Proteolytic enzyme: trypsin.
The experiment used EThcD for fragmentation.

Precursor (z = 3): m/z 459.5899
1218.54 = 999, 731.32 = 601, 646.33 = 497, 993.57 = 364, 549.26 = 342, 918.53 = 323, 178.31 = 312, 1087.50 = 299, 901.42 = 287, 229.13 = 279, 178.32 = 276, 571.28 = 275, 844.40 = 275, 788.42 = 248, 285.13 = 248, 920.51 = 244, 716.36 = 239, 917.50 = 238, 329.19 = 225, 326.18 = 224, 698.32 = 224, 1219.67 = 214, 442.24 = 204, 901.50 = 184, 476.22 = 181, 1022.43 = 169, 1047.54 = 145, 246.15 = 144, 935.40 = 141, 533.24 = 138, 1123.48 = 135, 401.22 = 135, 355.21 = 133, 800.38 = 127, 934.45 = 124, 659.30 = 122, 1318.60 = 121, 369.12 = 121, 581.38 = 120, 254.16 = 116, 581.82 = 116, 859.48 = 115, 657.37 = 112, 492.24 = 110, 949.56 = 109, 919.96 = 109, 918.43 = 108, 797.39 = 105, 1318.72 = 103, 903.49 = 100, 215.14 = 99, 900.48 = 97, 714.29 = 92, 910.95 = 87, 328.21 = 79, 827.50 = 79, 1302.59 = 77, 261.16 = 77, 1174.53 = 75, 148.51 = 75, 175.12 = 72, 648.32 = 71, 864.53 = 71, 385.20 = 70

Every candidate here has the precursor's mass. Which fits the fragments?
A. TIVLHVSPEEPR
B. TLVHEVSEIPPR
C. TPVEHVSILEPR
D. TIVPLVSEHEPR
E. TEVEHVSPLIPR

A, i.e. TIVLHVSPEEPR.

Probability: 99%
Fragment assignments: [(175.12, "y1"), (215.14, "b2"), (254.16, "y2-H2O"), (385.20, "z3"), (401.22, "y3"), (581.38, "c5"), (581.82, "y10^2+"), (698.32, "z6"), (797.39, "z7"), (864.53, "c8"), (934.45, "z8"), (993.57, "c9"), (1047.54, "z9"), (1219.67, "c11")]